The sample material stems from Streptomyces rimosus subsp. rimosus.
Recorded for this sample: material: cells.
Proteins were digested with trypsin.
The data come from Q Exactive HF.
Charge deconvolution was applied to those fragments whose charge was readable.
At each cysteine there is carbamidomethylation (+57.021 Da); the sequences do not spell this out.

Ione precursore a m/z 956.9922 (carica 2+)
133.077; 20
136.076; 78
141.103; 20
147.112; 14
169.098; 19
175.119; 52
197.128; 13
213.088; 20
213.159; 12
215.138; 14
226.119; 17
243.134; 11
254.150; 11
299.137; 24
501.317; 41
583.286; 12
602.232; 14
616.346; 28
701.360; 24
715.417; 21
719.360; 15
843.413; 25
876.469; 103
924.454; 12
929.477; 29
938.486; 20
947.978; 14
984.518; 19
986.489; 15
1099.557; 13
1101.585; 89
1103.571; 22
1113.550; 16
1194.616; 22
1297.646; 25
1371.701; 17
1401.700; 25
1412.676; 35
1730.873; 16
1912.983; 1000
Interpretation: [Delta:H(2)C(2)]-RFELEVEGPVDDAALAR
Certainty: 80%
Assigned peaks: 175.119 y1 | 501.317 y5 | 616.346 y6 | 984.518 y10 | 1113.550 y11 | 1730.873 y16 | 701.360 b5 | 929.477 b7 | 986.489 b8 | 1297.646 b11 | 1412.676 b12 | 1194.616 y12-H2O | 719.360 y14-NH3++ | 947.978 p-H2O++ | 1912.983 p